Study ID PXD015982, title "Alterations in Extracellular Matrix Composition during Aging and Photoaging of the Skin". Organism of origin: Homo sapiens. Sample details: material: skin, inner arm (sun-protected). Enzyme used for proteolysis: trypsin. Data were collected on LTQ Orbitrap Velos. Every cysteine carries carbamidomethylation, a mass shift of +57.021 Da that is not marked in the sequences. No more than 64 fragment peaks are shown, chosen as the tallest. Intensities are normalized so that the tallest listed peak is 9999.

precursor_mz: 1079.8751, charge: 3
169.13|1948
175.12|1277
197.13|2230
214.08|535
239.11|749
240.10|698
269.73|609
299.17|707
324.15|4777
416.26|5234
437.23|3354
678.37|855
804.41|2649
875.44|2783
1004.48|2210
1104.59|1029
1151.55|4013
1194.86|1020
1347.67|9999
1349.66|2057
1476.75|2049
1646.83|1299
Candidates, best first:
* WHLLQQQGLSGSQQGLEPVFEACLDQLR (confidence 0.90)
Chemical formula: C142H221N41O44S
Theoretical neutral mass: 3236.6037 Da
Explained intensity: 85%
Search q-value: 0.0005
Protein match: Keratin, type II cytoskeletal 78 (KRT78, Q8N1N4)
Residues: 143-170
Precursor neutral mass: 3236.603 Da
Residues whose order the peaks leave open: W1-H2, L4-Q5, Q6-L9, S10-Q14, G15-E17, P18-V19, C23-D25, Q26-L27
Interpreted peaks: 175.12 -> y1, 416.26 -> y3, 804.41 -> y6, 875.44 -> y7, 1004.48 -> y8, 1151.55 -> y9, 1347.67 -> y11, 1646.83 -> y14, 324.15 -> b2, 437.23 -> b3, 678.37 -> b5, 1104.59 -> b9, 169.13 -> int(PV-28), 197.13 -> int(PV), 299.17 -> int(QGL)